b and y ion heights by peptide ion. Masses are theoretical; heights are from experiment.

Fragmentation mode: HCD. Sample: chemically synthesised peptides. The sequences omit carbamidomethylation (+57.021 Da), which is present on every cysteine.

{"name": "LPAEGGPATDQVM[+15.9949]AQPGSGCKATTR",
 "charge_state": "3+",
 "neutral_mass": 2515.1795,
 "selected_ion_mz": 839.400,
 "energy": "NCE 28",
 "peaks": [[175.12, 37, "y1"], [211.14, 90, "b2"], [282.18, 64, "b3"], [377.21, 43, "y3"], [411.22, 87, "b4"], [440.72, 21, "y8(2+)"], [448.25, 41, "y4"], [468.25, 25, "b5"], [517.76, 406, "y10(2+)"], [525.27, 44, "b6"], [690.82, 41, "y13(2+)"], [693.36, 31, "b8"], [793.40, 35, "y7"], [794.40, 68, "b9"], [804.39, 32, "y15(2+)"], [880.43, 60, "y8"], [909.43, 78, "b10"], [912.42, 25, "y17(2+)"], [937.45, 66, "y9"], [996.47, 128, "y19(2+)"], [1024.98, 76, "y20(2+)"], [1034.50, 1000, "y10"], [1037.49, 180, "b11"], [1053.49, 152, "y21(2+)"], [1118.01, 88, "y22(2+)"], [1136.56, 118, "b12"], [1153.53, 118, "y23(2+)"], [1162.56, 71, "y11"], [1233.60, 75, "y12"], [1354.63, 23, "b14"], [1380.64, 50, "y13"], [1482.69, 26, "b15"]]}

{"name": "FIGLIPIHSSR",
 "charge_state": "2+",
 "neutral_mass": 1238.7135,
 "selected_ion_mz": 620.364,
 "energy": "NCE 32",
 "peaks": [[175.12, 17, "y1"], [261.16, 151, "b2"], [300.17, 4, "y5(2+)"], [318.18, 325, "b3"], [348.69, 122, "y6(2+)"], [349.18, 46, "y3"], [405.24, 37, "y7(2+)"], [431.27, 202, "b4"], [461.78, 2, "y8(2+)"], [486.24, 46, "y4"], [490.29, 36, "y9(2+)"], [544.35, 18, "b5"], [546.83, 17, "y10(2+)"], [599.33, 20, "y5"], [641.40, 3, "b6"], [696.38, 1000, "y6"], [809.46, 173, "y7"], [891.55, 1, "b8"], [922.55, 26, "y8"], [979.57, 367, "y9"], [1092.65, 8, "y10"]]}

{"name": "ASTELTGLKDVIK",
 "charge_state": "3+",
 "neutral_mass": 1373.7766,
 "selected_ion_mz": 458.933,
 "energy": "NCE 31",
 "peaks": [[147.11, 919, "y1"], [159.08, 447, "b2"], [260.20, 384, "y2"], [359.27, 161, "y3"], [386.75, 113, "y7(2+)"], [437.27, 500, "y8(2+)"], [474.29, 168, "y4"], [493.82, 822, "y9(2+)"], [558.34, 719, "y10(2+)"], [602.39, 177, "y5"], [608.86, 1000, "y11(2+)"], [652.38, 746, "y12(2+)"], [715.47, 98, "y6"], [772.49, 536, "y7"], [873.54, 602, "y8"], [986.62, 284, "y9"], [1115.67, 61, "y10"]]}

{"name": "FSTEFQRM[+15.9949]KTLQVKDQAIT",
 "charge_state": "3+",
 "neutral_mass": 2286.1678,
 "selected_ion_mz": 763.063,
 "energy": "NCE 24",
 "peaks": [[120.07, 258, "y1"], [233.15, 251, "y2"], [235.11, 236, "b2"], [432.25, 41, "y4"], [465.20, 48, "b4"], [586.28, 120, "b9(2+)"], [612.27, 27, "b5"], [636.81, 200, "b10(2+)"], [675.37, 118, "y6"], [693.35, 258, "b11(2+)"], [696.38, 79, "y12(2+)"], [757.38, 1000, "b12(2+)"], [774.43, 142, "y13(2+)"], [774.44, 142, "y7"], [806.91, 575, "b13(2+)"], [838.46, 49, "y14(2+)"], [870.96, 260, "b14(2+)"], [902.49, 140, "y8"], [912.00, 109, "y15(2+)"], [928.47, 131, "b15(2+)"], [976.52, 49, "y16(2+)"], [992.50, 192, "b16(2+)"], [1015.58, 82, "y9"], [1027.04, 112, "y17(2+)"], [1028.02, 822, "b17(2+)"], [1070.56, 97, "y18(2+)"], [1084.56, 290, "b18(2+)"], [1116.63, 52, "y10"], [1171.56, 58, "b9"]]}

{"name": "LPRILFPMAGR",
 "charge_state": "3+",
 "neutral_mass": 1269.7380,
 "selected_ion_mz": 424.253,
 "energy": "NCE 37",
 "peaks": [[175.12, 248, "y1"], [184.13, 10, "b3(2+)"], [211.14, 19, "b2"], [232.14, 69, "y2"], [240.67, 19, "b4(2+)"], [266.14, 207, "y5(2+)"], [297.21, 8, "b5(2+)"], [303.18, 512, "y3"], [367.25, 356, "b3"], [434.22, 766, "y4"], [480.33, 403, "b4"], [530.81, 11, "y9(2+)"], [531.27, 1000, "y5"], [579.33, 112, "y10(2+)"], [593.41, 552, "b5"], [678.34, 52, "y6"], [740.48, 249, "b6"], [791.42, 22, "y7"], [904.51, 23, "y8"]]}

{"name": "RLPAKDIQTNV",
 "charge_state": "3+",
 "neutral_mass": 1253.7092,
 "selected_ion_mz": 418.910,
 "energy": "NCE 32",
 "peaks": [[118.09, 508, "y1"], [232.13, 101, "y2"], [270.19, 1000, "b2"], [341.21, 874, "b6(2+)"], [397.75, 825, "b7(2+)"], [438.28, 833, "b4"], [461.78, 323, "b8(2+)"], [512.30, 78, "b9(2+)"], [566.38, 342, "b5"], [569.32, 102, "b10(2+)"], [681.40, 921, "b6"], [794.49, 181, "b7"]]}

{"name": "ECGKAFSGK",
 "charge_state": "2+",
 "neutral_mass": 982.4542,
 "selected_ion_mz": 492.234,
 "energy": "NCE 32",
 "peaks": [[147.11, 612, "y1"], [204.13, 430, "y2"], [291.17, 448, "y3"], [427.71, 737, "y8(2+)"], [438.23, 357, "y4"], [509.27, 507, "y5"], [637.37, 163, "y6"], [694.39, 1000, "y7"]]}

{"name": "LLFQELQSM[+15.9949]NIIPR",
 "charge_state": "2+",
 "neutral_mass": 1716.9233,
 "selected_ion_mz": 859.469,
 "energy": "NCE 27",
 "peaks": [[175.12, 54, "y1"], [227.18, 206, "b2"], [272.17, 1000, "y2"], [374.24, 56, "b3"], [385.26, 388, "y3"], [487.76, 4, "y8(2+)"], [498.34, 35, "y4"], [502.30, 47, "b4"], [544.30, 5, "y9(2+)"], [608.82, 3, "y10(2+)"], [612.38, 75, "y5"], [631.34, 127, "b5"], [672.85, 32, "y11(2+)"], [744.43, 58, "b6"], [746.38, 78, "y12(2+)"], [759.42, 78, "y6"], [802.93, 4, "y13(2+)"], [846.45, 245, "y7"], [872.49, 43, "b7"], [959.52, 16, "b8"], [974.51, 232, "y8"], [1087.59, 184, "y9"], [1106.56, 11, "b9"], [1216.64, 159, "y10"], [1220.60, 46, "b10"], [1333.68, 75, "b11"], [1344.69, 68, "y11"], [1446.77, 40, "b12"], [1491.76, 42, "y12"]]}

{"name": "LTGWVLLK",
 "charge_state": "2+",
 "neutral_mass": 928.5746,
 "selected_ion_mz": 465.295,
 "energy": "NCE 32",
 "peaks": [[147.11, 205, "y1"], [215.14, 329, "b2"], [260.20, 287, "y2"], [272.16, 6, "b3"], [329.72, 7, "y5(2+)"], [373.28, 440, "y3"], [408.75, 16, "y7(2+)"], [458.24, 37, "b4"], [472.35, 254, "y4"], [557.31, 171, "b5"], [658.43, 113, "y5"], [670.39, 61, "b6"], [715.45, 1000, "y6"], [783.48, 6, "b7"], [816.50, 710, "y7"]]}

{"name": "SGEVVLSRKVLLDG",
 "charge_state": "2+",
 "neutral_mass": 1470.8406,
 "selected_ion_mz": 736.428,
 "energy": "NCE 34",
 "peaks": [[145.06, 235, "b2"], [191.07, 80, "y2"], [274.10, 1000, "b3"], [304.15, 57, "y3"], [373.17, 511, "b4"], [417.23, 52, "y4"], [472.24, 181, "b5"], [500.81, 30, "y9(2+)"], [528.31, 160, "b10(2+)"], [550.35, 77, "y10(2+)"], [584.86, 108, "b11(2+)"], [599.88, 106, "y11(2+)"], [641.40, 32, "b12(2+)"], [644.40, 24, "y6"], [672.36, 28, "b7"], [692.91, 34, "y13(2+)"], [698.91, 191, "b13(2+)"], [800.50, 51, "y7"], [828.46, 46, "b8"], [887.53, 256, "y8"], [956.55, 144, "b9"], [1000.61, 421, "y9"], [1055.62, 140, "b10"], [1099.68, 413, "y10"], [1168.70, 98, "b11"], [1198.75, 91, "y11"]]}

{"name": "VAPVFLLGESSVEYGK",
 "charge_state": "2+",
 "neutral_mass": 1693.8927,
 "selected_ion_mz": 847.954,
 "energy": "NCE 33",
 "peaks": [[147.11, 101, "y1"], [171.11, 110, "b2"], [204.13, 176, "y2"], [268.17, 289, "b3"], [367.20, 325, "y3"], [367.23, 61, "b4"], [478.22, 65, "y9(2+)"], [496.24, 263, "y4"], [514.30, 134, "b5"], [595.31, 93, "y5"], [627.39, 132, "b6"], [682.34, 114, "y6"], [740.47, 43, "b7"], [762.90, 89, "y14(2+)"], [769.37, 204, "y7"], [898.42, 134, "y8"], [955.44, 1000, "y9"], [1068.52, 652, "y10"], [1181.60, 344, "y11"], [1328.67, 419, "y12"], [1427.74, 78, "y13"], [1524.79, 64, "y14"]]}

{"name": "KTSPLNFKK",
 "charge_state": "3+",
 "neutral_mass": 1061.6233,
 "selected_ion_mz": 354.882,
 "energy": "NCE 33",
 "peaks": [[147.11, 793, "y1"], [211.64, 101, "y3(2+)"], [230.15, 88, "b2"], [275.21, 839, "y2"], [317.18, 980, "b3"], [373.73, 652, "y6(2+)"], [414.23, 426, "b4"], [422.28, 862, "y3"], [527.32, 77, "b5"], [536.32, 1000, "y4"], [649.40, 467, "y5"], [746.46, 471, "y6"]]}

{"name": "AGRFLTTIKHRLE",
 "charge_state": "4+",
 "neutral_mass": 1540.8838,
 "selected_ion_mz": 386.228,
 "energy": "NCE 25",
 "peaks": [[129.07, 23, "b2"], [148.06, 27, "y1"], [216.62, 7, "b4(2+)"], [261.14, 8, "y2"], [273.16, 19, "b5(2+)"], [277.66, 88, "y4(2+)"], [285.17, 62, "b3"], [299.52, 11, "y7(3+)"], [323.69, 30, "b6(2+)"], [333.20, 58, "y8(3+)"], [341.70, 109, "y5(2+)"], [398.25, 115, "y6(2+)"], [417.25, 56, "y3"], [419.92, 10, "y10(3+)"], [427.92, 9, "b11(3+)"], [432.24, 75, "b4"], [448.77, 271, "y7(2+)"], [471.95, 53, "y11(3+)"], [490.96, 1000, "y12(3+)"], [499.29, 675, "y8(2+)"], [545.32, 80, "b5"], [554.30, 298, "y4"], [555.84, 30, "y9(2+)"], [563.33, 10, "b10(2+)"], [629.37, 18, "y10(2+)"], [646.37, 8, "b6"], [682.40, 171, "y5"], [747.41, 10, "b7"], [795.48, 34, "y6"]]}

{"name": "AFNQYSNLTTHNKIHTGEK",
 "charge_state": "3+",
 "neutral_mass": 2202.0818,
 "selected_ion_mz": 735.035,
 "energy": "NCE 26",
 "peaks": [[147.11, 31, "y1"], [219.11, 262, "b2"], [333.16, 109, "b3"], [333.18, 21, "y3"], [434.22, 70, "y4"], [461.21, 99, "b4"], [532.29, 20, "y9(2+)"], [571.28, 67, "y5"], [582.81, 51, "y10(2+)"], [624.28, 56, "b5"], [633.33, 103, "y11(2+)"], [684.37, 27, "y6"], [689.88, 31, "y12(2+)"], [746.90, 139, "y13(2+)"], [790.41, 722, "y14(2+)"], [871.94, 1000, "y15(2+)"], [926.51, 37, "y8"], [935.96, 414, "b16(2+)"], [935.97, 414, "y16(2+)"], [993.00, 870, "y17(2+)"], [1029.00, 27, "b18(2+)"], [1066.53, 20, "y18(2+)"]]}